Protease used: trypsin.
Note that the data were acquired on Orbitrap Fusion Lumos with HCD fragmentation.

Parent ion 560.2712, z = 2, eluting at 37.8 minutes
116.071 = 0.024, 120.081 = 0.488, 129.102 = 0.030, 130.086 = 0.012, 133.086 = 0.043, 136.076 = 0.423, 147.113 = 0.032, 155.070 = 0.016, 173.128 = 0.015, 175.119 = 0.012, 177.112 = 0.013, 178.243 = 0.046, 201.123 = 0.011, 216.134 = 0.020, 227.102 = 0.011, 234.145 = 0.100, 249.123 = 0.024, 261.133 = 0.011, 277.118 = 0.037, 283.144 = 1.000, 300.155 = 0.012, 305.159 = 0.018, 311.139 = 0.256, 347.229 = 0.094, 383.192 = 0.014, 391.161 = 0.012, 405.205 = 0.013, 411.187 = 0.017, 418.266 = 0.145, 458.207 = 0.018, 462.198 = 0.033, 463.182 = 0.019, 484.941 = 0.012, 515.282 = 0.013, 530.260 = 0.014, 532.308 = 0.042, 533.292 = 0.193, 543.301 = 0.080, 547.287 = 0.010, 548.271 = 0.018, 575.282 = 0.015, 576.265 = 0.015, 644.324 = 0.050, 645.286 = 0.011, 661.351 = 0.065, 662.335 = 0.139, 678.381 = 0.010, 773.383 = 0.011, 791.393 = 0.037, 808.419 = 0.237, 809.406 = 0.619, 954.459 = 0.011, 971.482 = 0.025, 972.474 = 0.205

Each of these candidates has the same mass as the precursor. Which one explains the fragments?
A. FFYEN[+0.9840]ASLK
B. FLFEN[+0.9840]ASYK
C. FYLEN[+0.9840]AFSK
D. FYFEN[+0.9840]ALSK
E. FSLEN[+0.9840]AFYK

D, i.e. FYFEN[+0.9840]ALSK. The b and y ions that match come to 7 for A, 2 for B, 6 for C, 11 for D and 2 for E.

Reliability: 98%
Fragment assignments: y1 at 147.113, y2 at 234.145, y3 at 347.229, y4 at 418.266, y5 at 533.292, y6 at 662.335, y7 at 809.406, y7(2+) at 405.205, y8 at 972.474, b2 at 311.139, b3 at 458.207, y1-18 at 129.102, y1-17 at 130.086, y2-18 at 216.134, y4-17(2+) at 201.123, y5-18 at 515.282, y6-18 at 644.324, y7-18 at 791.393, y8-18 at 954.459, a2 at 283.144, int(FE-28) at 249.123, int(FE) at 277.118, int(N[+0.9840]AL) at 300.155, int(FEN[+0.9840]A) at 463.182, imm(F) at 120.081, imm(Y) at 136.076